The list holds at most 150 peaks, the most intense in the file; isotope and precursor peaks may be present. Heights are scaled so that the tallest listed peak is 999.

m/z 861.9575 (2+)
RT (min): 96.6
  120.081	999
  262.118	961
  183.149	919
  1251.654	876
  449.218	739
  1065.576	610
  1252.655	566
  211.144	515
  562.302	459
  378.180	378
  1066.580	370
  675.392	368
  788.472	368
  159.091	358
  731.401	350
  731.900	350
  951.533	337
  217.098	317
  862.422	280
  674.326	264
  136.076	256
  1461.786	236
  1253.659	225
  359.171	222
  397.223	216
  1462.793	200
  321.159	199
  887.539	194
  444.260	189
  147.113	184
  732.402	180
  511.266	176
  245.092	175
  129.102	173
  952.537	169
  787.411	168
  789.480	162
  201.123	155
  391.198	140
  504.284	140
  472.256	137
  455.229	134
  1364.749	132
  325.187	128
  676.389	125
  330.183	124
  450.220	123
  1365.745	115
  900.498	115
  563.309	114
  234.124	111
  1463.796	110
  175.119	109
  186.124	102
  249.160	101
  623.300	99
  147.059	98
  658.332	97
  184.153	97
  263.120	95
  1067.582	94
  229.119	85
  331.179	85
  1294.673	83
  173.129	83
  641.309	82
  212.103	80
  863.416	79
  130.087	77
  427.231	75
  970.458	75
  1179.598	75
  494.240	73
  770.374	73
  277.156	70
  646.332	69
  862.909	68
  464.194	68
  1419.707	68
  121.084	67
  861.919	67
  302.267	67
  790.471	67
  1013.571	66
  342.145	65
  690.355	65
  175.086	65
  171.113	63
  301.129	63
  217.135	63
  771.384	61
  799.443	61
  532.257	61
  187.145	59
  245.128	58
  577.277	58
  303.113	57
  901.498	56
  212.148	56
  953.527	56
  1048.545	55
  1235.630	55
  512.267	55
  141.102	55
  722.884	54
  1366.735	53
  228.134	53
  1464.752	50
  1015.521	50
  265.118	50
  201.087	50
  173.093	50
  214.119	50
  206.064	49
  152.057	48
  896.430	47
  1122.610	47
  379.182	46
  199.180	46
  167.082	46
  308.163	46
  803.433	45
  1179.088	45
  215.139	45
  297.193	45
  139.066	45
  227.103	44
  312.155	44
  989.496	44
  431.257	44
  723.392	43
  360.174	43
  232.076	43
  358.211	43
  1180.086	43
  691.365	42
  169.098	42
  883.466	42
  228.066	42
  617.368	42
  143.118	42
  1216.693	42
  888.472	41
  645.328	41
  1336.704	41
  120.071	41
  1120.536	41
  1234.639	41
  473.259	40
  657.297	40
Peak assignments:
mz,ion
147.113,y1+
321.159,y2+
378.180,y3+
449.218,y4+
562.302,y5+
675.392,y6+
788.472,y7+
951.533,y8+
1065.576,y9+
1251.654,y10+
1364.749,y11+
1461.786,y12+
731.401,y12++
262.118,b2+
359.171,b3+
472.256,b4+
658.332,b5+
129.102,y1-H2O+
130.087,y1-NH3+
1234.639,y10-NH3+
722.884,y12-NH3++
245.092,b2-NH3+
342.145,b3-NH3+
455.229,b4-NH3+
641.309,b5-NH3+
234.124,a2+
331.179,a3+
444.260,a4+
183.149,internal PL-CO
211.144,internal PL
212.103,internal NP
232.076,internal GC[Propionamide]
249.160,internal YL-CO
277.156,internal YL
301.129,internal WN
303.113,internal AGC[Propionamide]
325.187,internal NPL
391.198,internal NYL
397.223,internal PLW
464.194,internal WNY
504.284,internal NYLL
511.266,internal NPLW
577.277,internal LWNY
674.326,internal PLWNY
787.411,internal PLWNYL
120.081,imm(F)
136.076,imm(Y)
159.091,imm(W)
121.084,imm(F) isotope
184.153,internal PL-CO isotope
212.148,internal PL isotope
263.120,b2+ isotope
360.174,b3+ isotope
379.182,y3+ isotope
450.220,y4+ isotope
473.259,b4+ isotope
512.267,internal NPLW isotope
563.309,y5+ isotope
676.389,y6+ isotope
731.900,y12++ isotope
732.402,y12++ 2nd isotope
789.480,y7+ isotope
952.537,y8+ isotope
1066.580,y9+ isotope
1067.582,y9+ 2nd isotope
1252.655,y10+ isotope
1253.659,y10+ 2nd isotope
1365.745,y11+ isotope
1462.793,y12+ isotope
1463.796,y12+ 2nd isotope
Possible sequences:
1) FNPLWNYLLIAGC[Propionamide]K	very likely
Modified residues: propionamide on C13 | Chemical formula: C83H123N19O19S | Monoisotopic mass: 1721.8963 Da | Share of listed intensity explained: 75% | Cleavages seen: 12 of 13 | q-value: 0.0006 | From protein: Proteasome subunit beta (Psb4, D8LRR1) | Protein positions: 129-142 | Species: Ectocarpus siliculosus | Neutral mass: 1721.900 Da

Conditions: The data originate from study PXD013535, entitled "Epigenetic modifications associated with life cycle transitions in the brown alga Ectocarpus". Species sampled: Ectocarpus siliculosus. Sample conditions: strain: Ec32; material: histones from isolated nuclei; extract: acid-extracted histones, SDS-PAGE gel band, protease digest. Peptides were generated by digestion with trypsin. The fragmentation method was HCD, and the measurements were made on Q Exactive HF-X.